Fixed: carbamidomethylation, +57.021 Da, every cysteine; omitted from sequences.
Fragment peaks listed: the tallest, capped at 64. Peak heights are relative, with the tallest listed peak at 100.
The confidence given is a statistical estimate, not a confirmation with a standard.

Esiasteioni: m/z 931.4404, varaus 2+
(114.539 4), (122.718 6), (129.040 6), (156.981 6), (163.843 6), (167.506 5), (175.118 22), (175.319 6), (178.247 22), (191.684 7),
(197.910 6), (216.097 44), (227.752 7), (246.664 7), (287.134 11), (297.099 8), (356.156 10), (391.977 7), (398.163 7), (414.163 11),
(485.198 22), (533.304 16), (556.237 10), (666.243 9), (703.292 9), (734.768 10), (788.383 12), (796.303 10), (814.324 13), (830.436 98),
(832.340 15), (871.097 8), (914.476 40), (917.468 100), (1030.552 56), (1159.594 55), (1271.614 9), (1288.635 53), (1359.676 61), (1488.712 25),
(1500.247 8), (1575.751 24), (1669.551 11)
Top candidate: SGAASEAEELSPAETKER (high, 99%)
PTMs: none; Calculated monoisotopic mass: 1860.8701 Da; Backbone bonds with an ion: 11 of 17; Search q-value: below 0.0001; Precursor neutral mass: 1860.866 Da
Fragment annotation:
175.118	y1
216.097	b3
287.134	b4
356.156	b5-H2O
485.198	b6-H2O
533.304	y4
556.237	b7-H2O
703.292	b8
788.383	y14++
814.324	b9-H2O
830.436	y7
832.340	b9
917.468	y8
1030.552	y9
1159.594	y10
1271.614	y11-NH3
1288.635	y11
1359.676	y12
1488.712	y13
1575.751	y14

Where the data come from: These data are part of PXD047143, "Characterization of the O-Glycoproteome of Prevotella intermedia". The sample comes from Prevotella intermedia ATCC 25611 = DSM 20706. Sample conditions: strain: ATCC 25611. Digestion: trypsin. MS instrument: Orbitrap Fusion Lumos.